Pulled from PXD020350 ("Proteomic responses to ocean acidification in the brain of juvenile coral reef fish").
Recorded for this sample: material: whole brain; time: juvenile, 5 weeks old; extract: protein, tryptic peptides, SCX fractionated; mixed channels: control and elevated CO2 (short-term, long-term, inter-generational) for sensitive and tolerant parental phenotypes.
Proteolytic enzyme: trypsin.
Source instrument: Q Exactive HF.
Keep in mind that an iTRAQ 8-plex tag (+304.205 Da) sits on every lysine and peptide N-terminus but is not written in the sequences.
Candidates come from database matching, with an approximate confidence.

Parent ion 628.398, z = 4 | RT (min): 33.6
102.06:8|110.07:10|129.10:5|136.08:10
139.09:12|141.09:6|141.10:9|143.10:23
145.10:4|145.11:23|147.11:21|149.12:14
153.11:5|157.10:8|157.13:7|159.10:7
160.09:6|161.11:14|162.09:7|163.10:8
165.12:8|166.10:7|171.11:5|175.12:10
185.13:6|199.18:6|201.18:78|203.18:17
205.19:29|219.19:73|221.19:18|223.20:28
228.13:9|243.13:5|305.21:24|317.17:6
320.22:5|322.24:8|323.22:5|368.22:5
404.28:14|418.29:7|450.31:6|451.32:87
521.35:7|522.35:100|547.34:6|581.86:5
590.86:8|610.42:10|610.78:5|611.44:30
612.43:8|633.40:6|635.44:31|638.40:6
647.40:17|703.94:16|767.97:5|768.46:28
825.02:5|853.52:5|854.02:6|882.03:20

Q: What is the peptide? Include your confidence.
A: VKEQSILELGGLLAK, 99%

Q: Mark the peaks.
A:
m/z 451.32: y1
m/z 522.35: y2
m/z 635.44: y3
m/z 404.28: b1
m/z 547.34: b4^2
m/z 590.86: b5^2
m/z 647.40: b6^2
m/z 703.94: b7^2
m/z 768.46: b8^2
m/z 853.52: b10^2
m/z 882.03: b11^2
m/z 581.86: b5-18^2
m/z 638.40: b6-18^2
m/z 228.13: int(LGG)
m/z 102.06: Imm-E
m/z 305.21: cleaved tag
m/z 854.02: b10^2 M+1

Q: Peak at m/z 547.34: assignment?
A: The ion b4^2 gives the peak at m/z 547.34; it corresponds to the first 4 residues (VKEQ), charge 2+.

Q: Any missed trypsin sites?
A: 1 in total, after K2.

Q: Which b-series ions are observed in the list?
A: b1, b4, b5, b6, b7, b8, b10 and b11.

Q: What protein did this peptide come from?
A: Proteasome 26S subunit, non-ATPase 11 (A0A3Q1GYR2), residues 45 to 59; it is shared, with other genes numbering 1.